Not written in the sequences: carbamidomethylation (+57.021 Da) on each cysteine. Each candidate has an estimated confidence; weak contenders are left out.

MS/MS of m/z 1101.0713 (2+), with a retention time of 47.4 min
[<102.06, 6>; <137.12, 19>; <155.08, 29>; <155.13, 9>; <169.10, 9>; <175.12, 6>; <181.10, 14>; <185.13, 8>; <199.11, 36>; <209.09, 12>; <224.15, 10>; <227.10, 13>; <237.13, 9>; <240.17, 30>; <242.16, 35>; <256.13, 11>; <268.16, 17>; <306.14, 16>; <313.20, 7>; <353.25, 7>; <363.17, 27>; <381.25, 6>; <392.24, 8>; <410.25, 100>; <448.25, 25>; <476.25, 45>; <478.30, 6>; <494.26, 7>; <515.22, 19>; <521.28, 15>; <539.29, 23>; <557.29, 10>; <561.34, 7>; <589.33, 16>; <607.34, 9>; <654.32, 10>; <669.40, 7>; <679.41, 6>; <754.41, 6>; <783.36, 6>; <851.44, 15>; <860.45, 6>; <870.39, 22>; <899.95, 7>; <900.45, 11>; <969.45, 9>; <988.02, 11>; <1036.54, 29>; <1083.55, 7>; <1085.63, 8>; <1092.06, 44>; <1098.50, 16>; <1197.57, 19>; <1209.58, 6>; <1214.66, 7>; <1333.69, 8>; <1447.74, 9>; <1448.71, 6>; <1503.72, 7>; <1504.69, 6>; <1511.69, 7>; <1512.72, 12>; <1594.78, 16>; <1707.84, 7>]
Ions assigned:
mz,ion
155.13,y1+
242.16,y2+
313.20,y3+
410.25,y4+
539.29,y5+
654.32,y6+
783.36,y7+
870.39,y8+
969.45,y9+
1098.50,y10+
1197.57,y11+
1333.69,y12+
1447.74,y13+
1594.78,y14+
988.02,y18++
1036.54,y19++
227.10,b2+
494.26,b5+
607.34,b6+
754.41,b7+
137.12,y1-H2O+
224.15,y2-H2O+
392.24,y4-H2O+
521.28,y5-H2O+
209.09,b2-H2O+
306.14,b3-H2O+
363.17,b4-H2O+
476.25,b5-H2O+
589.33,b6-H2O+
1085.63,b10-H2O+
1214.66,b11-H2O+
102.06,a1+
199.11,a2+
1092.06,prec-H2O++
155.08,int PG
169.10,int PA
256.13,int PAS
268.16,int PGL
381.25,int PGLI
478.30,int PPGLI
Putative peptide: EPPGLIFNK(+8)VEVSEDEPASK(+8)
Match probability: 0.99
Alternative assignments: n/a
Precursor mass error: +2.1 ppm
Intensity explained: 74%
Backbone bonds with an ion: 17 of 19
Source protein: Surfeit locus protein 6 (SURF6, O75683)
Protein positions: 194-213
Protein's organism: Homo sapiens

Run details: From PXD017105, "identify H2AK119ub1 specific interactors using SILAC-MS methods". The sample analysed here came from Homo sapiens. Conditions of this sample: strain: HEK293T; material: nuclear extract pull-down; extract: mononucleosome pull-down, in-gel digest; bait: H2AK119ub1 mononucleosome and unmodified H2A mononucleosome mixed. The peptides come from proteins digested with trypsin. Instrument = Q Exactive; fragmentation = HCD.